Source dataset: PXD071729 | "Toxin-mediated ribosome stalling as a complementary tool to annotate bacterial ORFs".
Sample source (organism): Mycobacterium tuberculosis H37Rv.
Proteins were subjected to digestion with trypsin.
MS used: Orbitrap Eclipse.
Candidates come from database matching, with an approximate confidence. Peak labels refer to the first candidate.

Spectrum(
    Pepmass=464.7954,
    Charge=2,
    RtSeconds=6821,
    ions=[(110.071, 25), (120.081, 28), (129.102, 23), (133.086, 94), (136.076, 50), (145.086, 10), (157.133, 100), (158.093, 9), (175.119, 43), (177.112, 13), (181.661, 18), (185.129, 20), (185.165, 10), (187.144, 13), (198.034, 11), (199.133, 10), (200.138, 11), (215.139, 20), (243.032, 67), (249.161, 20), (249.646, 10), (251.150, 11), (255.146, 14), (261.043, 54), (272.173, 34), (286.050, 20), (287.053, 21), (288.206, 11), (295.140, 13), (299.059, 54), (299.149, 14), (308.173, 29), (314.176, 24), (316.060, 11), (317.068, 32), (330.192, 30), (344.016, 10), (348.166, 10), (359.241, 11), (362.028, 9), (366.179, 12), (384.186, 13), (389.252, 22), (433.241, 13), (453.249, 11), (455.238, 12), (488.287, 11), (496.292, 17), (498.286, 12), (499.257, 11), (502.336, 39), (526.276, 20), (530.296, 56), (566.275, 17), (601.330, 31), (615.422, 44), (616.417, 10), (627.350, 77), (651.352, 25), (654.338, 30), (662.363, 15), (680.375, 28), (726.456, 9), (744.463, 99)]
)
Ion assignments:
157.13 a2
158.09 y1-NH3
175.12 y1
185.13 b2
288.21 y2
314.18 b3
389.25 y3
502.34 y4
615.42 y5
726.46 y6-H2O
744.46 y6
Possible peptides:
  AIELITLR (99%)
Modifications: none; Chemical formula: C42H77N11O12; Calculated mass: 927.5753 Da; Share of listed intensity explained: 25%; Bonds covered: 6 of 7; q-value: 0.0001; Taxon: Mycobacterium tuberculosis
Probable second peptide in the scan: GLHFAQLPPSQAK (3+, m/z 465.26): b3 308.17, y4 433.24, b5 526.28, y5 530.30, y6 627.35, b6 654.34